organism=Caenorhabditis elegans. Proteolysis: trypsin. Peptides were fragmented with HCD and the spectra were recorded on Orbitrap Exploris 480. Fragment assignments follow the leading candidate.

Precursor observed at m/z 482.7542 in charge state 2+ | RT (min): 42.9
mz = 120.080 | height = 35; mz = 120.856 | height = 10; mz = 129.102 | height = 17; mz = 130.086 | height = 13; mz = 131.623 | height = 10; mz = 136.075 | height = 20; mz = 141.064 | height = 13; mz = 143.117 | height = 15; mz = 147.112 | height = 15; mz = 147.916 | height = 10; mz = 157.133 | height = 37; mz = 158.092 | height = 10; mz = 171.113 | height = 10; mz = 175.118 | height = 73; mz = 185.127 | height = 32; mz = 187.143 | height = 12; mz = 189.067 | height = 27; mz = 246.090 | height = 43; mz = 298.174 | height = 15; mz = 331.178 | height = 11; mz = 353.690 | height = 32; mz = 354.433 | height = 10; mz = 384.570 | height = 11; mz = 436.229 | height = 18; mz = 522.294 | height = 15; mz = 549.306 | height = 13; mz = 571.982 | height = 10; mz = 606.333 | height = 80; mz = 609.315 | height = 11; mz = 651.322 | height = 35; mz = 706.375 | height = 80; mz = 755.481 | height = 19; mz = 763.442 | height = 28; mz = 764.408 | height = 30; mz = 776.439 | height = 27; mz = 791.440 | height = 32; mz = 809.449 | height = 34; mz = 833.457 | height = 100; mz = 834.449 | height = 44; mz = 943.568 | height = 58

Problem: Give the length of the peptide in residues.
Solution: Number of residues: 9.

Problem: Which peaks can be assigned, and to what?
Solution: 175.12 (y1), 436.23 (y3), 549.31 (y4), 606.33 (y5), 776.44 (y7), 833.46 (y8), 189.07 (b2), 246.09 (b3), 158.09 (y1-NH3), 120.08 (immonium F)

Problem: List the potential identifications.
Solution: MGGLGLFNR
Conf.: 99%

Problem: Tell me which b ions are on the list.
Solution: b2 and b3.

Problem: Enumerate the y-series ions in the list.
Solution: y1, y3, y4, y5, y7 and y8.